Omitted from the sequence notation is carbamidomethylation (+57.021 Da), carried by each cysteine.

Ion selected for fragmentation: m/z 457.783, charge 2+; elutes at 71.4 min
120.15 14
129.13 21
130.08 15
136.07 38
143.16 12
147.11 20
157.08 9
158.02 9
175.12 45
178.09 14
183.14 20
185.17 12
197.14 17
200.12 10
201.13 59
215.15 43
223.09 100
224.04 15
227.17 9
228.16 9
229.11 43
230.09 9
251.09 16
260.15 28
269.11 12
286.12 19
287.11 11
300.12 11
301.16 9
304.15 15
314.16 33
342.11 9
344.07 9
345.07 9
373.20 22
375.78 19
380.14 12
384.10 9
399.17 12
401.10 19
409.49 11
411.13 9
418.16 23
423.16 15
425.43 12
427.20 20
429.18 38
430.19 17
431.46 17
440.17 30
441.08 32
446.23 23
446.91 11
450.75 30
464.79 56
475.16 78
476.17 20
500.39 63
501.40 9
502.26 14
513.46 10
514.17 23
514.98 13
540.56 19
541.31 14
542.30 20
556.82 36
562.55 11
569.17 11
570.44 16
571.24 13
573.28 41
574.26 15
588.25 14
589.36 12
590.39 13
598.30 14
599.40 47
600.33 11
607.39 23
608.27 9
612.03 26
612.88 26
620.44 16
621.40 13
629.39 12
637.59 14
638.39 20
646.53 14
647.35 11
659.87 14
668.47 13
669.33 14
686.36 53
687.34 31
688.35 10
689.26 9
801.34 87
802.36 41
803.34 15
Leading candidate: IDIAEILK
ID confidence: 99%
Lower-ranked matches: none in contention
Calculated mass: 913.5484 Da | Explained intensity: 22% | Bonds covered: 7 of 7 | Taxon: Exaiptasia diaphana | Observed mass: 913.551 Da
Fragment assignments: 147.11 [y1]; 260.15 [y2]; 373.20 [y3]; 502.26 [y4]; 573.28 [y5]; 686.36 [y6]; 801.34 [y7]; 229.11 [b2]; 342.11 [b3]; 542.30 [b5]; 201.13 [a2]; 314.16 [a3]; 574.26 [y5 M+1]; 802.36 [y7 M+1]

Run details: Source species: Exaiptasia diaphana. Experimental condition: material: host tissue fraction (symbionts removed). The proteins were cleaved with trypsin. Run on Orbitrap Fusion Lumos, fragmented with HCD. Low-resolution MS/MS; allow 0.5 m/z on fragment masses.